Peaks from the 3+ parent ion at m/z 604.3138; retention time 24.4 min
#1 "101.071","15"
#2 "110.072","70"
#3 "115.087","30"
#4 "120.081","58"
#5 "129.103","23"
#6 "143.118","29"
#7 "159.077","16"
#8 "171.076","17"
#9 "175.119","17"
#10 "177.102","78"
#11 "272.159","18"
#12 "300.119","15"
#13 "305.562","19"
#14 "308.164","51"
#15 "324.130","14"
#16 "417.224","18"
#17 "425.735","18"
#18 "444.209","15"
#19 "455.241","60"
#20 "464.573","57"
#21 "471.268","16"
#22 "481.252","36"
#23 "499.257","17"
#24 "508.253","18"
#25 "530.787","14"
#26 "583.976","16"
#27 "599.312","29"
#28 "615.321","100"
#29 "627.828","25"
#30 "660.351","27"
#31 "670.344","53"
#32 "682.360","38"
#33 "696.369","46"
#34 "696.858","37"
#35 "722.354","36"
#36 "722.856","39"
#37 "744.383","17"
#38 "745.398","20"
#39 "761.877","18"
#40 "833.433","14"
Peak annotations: {"b5+": 471.27, "b9+": 833.43, "b9++": 417.22, "b10++ +Q": 481.25, "b11++ +V": 530.79, "b12++ +H": 599.31, "b13++ +G": 627.83, "b15++ +HM": 761.88, "y1-NH3+": 159.08, "y2-NH3+": 272.16, "Q immonium": 101.07, "H immonium": 110.07}
Call: RGGSLPAGHQVHGHMLR(cit)
P(correct): 75%
Also possible: RGGSLPAGHQVHGHMLR isolated at M+1 (confidence 15%)
The 1 Da shift has two readings: isotope or deamidation.
From protein: Basement membrane-specific heparan sulfate proteoglycan core protein (Hspg2, Q05793) | Position in protein: 2185-2201 | Precursor neutral mass: 1809.920 Da

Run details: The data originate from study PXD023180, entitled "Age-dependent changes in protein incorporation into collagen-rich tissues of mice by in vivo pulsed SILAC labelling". The sample was prepared from Mus musculus. Sample details: treatment: pulsed SILAC heavy lysine diet. The protein sample was treated with trypsin for digestion. Fragmentation method: HCD.